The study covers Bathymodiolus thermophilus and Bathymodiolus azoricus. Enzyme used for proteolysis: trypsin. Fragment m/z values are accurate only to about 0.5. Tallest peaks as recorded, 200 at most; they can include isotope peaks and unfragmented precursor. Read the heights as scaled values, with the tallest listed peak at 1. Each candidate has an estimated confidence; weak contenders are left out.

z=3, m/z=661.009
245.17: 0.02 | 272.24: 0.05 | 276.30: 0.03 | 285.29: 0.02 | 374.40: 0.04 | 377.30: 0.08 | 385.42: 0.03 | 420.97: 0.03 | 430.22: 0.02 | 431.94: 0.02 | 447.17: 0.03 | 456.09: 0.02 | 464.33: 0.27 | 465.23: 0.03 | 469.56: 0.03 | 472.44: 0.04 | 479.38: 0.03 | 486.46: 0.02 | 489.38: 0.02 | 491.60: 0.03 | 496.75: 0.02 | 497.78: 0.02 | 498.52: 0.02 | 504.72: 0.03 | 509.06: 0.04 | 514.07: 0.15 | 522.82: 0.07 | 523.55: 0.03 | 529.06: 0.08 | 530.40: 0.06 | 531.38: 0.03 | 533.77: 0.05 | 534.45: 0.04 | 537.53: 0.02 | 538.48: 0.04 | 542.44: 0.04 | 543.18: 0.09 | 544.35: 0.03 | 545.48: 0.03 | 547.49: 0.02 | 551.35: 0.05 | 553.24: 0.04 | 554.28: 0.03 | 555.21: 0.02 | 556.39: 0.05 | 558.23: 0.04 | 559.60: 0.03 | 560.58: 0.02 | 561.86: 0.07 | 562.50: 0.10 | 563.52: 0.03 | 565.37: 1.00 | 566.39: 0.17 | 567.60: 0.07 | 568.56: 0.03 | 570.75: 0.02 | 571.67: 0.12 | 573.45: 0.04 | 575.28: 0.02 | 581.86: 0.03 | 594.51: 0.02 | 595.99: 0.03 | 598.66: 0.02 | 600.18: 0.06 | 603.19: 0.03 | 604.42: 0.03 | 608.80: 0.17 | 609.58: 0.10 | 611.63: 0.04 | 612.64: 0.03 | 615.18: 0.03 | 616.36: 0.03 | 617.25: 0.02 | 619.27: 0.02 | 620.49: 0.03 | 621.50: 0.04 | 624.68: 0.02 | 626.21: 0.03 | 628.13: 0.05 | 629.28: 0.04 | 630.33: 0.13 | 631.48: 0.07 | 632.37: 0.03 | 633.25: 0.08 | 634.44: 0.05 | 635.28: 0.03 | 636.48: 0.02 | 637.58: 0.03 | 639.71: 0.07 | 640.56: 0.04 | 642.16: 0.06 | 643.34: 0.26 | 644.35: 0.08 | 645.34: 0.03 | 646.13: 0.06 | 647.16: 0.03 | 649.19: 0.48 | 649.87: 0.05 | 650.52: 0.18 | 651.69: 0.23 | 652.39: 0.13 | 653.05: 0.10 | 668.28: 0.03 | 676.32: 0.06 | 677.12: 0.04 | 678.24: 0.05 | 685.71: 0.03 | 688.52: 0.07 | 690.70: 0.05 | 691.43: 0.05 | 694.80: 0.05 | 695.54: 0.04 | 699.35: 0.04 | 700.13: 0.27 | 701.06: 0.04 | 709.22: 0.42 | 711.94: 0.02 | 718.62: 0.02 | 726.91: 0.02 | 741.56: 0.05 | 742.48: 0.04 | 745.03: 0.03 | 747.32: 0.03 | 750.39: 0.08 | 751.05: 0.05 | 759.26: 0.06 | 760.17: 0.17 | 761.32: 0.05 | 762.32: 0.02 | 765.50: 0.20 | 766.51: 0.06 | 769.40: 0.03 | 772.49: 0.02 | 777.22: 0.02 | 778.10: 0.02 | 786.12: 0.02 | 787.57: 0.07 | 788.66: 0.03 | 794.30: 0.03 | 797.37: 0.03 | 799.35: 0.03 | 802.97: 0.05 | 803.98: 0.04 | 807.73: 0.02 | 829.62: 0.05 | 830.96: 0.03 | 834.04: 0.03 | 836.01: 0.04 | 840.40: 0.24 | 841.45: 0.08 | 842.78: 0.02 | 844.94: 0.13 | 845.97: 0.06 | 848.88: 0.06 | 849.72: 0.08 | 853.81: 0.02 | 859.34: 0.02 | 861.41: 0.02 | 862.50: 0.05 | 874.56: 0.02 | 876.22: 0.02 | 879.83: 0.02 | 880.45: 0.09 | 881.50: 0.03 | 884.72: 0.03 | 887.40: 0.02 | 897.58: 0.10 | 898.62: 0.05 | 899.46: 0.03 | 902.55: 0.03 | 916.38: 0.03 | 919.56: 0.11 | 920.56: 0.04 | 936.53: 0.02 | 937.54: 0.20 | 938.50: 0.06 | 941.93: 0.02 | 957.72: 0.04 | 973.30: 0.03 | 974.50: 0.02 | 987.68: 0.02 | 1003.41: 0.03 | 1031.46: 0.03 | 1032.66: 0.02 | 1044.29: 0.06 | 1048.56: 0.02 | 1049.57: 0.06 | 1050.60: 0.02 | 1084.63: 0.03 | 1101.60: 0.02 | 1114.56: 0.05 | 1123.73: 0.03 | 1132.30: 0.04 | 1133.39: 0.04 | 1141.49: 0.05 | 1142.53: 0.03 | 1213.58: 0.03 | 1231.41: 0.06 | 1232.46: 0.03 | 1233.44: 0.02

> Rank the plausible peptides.
VGKPM[+15.9949]TPIGFGDTVTSTTR
Probability: 99%

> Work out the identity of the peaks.
276.30: y2, 285.29: b3, 377.30: y3, 464.33: y4, 465.23: y4 isotope, 514.07: b10-H2O(2+), 562.50: y11-H2O(2+), 565.37: y5, 566.39: y5 isotope, 571.67: y11(2+), 608.80: b12(2+), 630.33: b6, 631.48: b6 isotope, 650.52: b13-H2O(2+), 700.13: b14-H2O(2+), 709.22: b14(2+), 750.39: b15-H2O(2+), 765.50: y7, 766.51: y7 isotope, 880.45: y8, 881.50: y8 isotope, 897.58: b9, 898.62: b9 isotope, 919.56: y9-H2O, 920.56: y9-H2O isotope, 937.54: y9, 938.50: y9 isotope, 1101.60: b11

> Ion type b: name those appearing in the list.
b3, b6, b9, b11, b12 and b14.